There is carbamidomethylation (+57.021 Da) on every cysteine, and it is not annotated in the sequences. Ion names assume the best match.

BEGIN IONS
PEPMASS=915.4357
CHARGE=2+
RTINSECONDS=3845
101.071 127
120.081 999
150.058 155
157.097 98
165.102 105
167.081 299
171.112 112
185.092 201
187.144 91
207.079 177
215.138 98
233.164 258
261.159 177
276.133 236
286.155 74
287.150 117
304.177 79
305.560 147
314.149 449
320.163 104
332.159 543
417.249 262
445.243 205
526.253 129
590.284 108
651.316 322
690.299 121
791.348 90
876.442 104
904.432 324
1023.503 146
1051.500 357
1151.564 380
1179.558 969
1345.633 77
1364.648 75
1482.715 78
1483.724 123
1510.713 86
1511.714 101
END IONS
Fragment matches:
- 150.058: y1
- 207.079: y2
- 320.163: y3
- 651.316: y6
- 304.177: b2
- 690.299: b5
- 791.348: b6
- 904.432: b7
- 1051.500: b8
- 526.253: b8++
- 1179.558: b9
- 590.284: b9++
- 1510.713: b12
- 287.150: b2-NH3
- 1345.633: b11-H2O
- 876.442: a7
- 1023.503: a8
- 1151.564: a9
- 1482.715: a12
- 157.097: internal-PS-CO
- 167.081: internal-PS-H2O
- 171.112: internal-IG
- 185.092: internal-PS
- 187.144: internal-TL-CO
- 215.138: internal-TL
- 233.164: internal-LF-CO
- 261.159: internal-LF
- 276.133: internal-FQ
- 314.149: internal-PSF-H2O
- 332.159: internal-PSF
- 445.243: internal-PSFI
- 101.071: imm(Q)
- 120.081: imm(F)
- 1483.724: a12 M+1
- 1511.714: b12 M+1
Peptide call: FRCPETLFQPSFIGM - high, 99%
Molecular formula: C84H124N20O22S2; Intensity explained: 92%; Cleavages seen: 9 of 14; Measured neutral mass: 1828.857 Da; Cleavage: one end was not made by the enzyme; Residues the ladder does not order: F1-R2, C3-E5, P10-F12

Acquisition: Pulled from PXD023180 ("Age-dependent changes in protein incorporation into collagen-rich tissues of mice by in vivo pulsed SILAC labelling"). The biological source of the sample is Mus musculus. Sample conditions: treatment: pulsed SILAC heavy lysine diet. Proteins were subjected to digestion with trypsin. Fragmentation was done with HCD.